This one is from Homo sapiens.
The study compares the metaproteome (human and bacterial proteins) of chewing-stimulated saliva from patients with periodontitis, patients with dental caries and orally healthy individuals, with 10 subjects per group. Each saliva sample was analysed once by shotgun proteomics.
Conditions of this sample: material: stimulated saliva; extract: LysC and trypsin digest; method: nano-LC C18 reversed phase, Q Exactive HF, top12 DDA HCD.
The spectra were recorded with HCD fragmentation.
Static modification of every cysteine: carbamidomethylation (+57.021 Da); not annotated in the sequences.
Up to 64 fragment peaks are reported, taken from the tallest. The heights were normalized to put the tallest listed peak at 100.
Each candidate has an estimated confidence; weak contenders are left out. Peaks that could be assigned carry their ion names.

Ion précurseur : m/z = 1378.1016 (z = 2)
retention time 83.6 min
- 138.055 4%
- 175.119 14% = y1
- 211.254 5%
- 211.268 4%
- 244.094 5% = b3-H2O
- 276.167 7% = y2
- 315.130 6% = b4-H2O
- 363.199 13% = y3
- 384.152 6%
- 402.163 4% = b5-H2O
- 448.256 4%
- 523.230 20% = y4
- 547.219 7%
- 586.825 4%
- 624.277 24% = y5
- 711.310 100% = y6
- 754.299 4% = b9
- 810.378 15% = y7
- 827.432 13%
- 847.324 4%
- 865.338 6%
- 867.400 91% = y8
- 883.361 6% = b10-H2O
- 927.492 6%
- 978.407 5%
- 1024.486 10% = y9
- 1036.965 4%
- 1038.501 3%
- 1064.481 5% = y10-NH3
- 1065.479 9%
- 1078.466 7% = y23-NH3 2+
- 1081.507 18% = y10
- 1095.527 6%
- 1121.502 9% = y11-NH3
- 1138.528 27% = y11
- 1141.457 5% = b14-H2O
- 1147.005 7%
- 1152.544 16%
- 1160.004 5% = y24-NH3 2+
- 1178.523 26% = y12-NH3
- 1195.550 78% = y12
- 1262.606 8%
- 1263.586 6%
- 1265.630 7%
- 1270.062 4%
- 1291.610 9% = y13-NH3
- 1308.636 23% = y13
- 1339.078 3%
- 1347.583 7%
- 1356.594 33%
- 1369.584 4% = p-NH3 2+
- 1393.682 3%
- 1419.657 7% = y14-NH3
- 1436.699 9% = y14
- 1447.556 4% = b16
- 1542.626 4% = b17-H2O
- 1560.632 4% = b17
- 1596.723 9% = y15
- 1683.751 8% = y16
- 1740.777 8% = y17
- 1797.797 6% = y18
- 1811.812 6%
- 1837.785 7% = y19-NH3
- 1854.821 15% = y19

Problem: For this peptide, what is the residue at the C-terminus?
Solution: Arginine, i.e. R.

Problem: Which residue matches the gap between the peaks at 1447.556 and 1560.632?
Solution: Gap: 113.076 | Match: leucine or isoleucine (L/I) | Residue mass: 113.084

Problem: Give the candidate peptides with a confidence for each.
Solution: SSSASYGGGFGGGSCQLGGGR[+0.9840]GVSTCSTR - very high, 99%

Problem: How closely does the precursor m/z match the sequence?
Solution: Theoretical m/z = 1378.0934, thus error = +6.0 ppm.

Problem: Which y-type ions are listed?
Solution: y1, y2, y3, y4, y5, y6, y7, y8, y9, y10, y11, y12, y13, y14, y15, y16, y17, y18 and y19.